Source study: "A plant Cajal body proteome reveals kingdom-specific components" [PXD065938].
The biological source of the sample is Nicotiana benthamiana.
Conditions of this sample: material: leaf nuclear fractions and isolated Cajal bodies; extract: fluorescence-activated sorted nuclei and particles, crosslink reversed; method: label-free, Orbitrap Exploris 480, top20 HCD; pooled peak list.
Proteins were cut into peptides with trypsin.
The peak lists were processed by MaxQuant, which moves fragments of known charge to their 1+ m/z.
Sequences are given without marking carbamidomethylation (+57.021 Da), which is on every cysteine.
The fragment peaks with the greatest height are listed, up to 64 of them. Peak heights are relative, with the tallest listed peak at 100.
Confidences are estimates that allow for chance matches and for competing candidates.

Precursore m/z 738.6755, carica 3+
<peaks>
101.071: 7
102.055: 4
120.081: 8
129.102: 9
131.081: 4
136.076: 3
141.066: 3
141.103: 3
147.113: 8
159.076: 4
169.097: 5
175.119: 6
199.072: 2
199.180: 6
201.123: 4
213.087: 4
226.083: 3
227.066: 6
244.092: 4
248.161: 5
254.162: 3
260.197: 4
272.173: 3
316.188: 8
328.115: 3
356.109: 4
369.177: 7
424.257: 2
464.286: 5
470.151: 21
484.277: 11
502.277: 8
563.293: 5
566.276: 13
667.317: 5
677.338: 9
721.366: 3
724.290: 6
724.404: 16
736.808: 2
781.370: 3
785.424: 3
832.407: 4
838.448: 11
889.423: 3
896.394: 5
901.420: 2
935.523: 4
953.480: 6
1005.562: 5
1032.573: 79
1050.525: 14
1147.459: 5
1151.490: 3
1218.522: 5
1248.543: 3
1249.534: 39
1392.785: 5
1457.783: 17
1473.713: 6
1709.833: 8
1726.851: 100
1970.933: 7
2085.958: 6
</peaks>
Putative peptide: QDEDPRPPDNPDNPYGFLK (99%)
Formula: C97H140N26O34
Monoisotopic mass: 2213.0025 Da
Precursor mass error: +1.0 ppm
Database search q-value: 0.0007
Labelled peaks:
a1 101.071
imm E 102.055
imm F 120.081
y1-H2O 129.102
imm Y 136.076
y1 147.113
internal DP 213.087
b2-H2O 226.083
b2-NH3 227.066
b2 244.092
internal PR 254.162
y2 260.197
b3-NH3 356.109
y4 464.286
b4-H2O 470.151
internal PRPPD 563.293
internal PRPPDN 677.338
b6-NH3 724.290
y6 724.404
b13-H2O(2+) 736.808
y7 838.448
y8 953.480
y9 1050.525
b10-NH3 1147.459
y13 1473.713
y15-NH3 1709.833
y15 1726.851
y17 1970.933
y18 2085.958